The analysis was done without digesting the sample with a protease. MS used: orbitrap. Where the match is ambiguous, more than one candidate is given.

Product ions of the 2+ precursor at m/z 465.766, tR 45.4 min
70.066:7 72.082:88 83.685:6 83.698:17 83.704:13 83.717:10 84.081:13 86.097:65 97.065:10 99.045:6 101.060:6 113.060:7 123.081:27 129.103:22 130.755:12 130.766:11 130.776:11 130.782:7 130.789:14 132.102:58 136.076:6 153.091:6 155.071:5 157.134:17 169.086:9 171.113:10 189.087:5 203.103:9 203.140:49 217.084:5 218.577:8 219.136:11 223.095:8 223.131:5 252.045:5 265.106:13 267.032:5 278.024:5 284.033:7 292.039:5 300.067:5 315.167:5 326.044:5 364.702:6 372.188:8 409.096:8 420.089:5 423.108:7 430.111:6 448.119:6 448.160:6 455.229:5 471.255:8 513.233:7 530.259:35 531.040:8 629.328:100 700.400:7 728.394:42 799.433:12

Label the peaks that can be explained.
72.082 immonium V, 84.081 immonium K-17, 86.097 immonium L/I, 132.102 y1, 171.113 int(VA), 189.087 int(ES-28), 203.140 y2, 217.084 int(ES), 315.167 b6(2+), 364.702 b7(2+), 372.188 int(SGQV), 513.233 b5-17, 530.259 b5, 629.328 b6, 700.400 a7, 728.394 b7, 799.433 b8

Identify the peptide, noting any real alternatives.
KESGQVVAI (prob. 95%)

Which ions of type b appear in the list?
b5, b6, b7 and b8.

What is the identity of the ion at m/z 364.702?
Peak at m/z 364.702, assigned b7(2+): the first 7 residues (KESGQVV), charge 2+.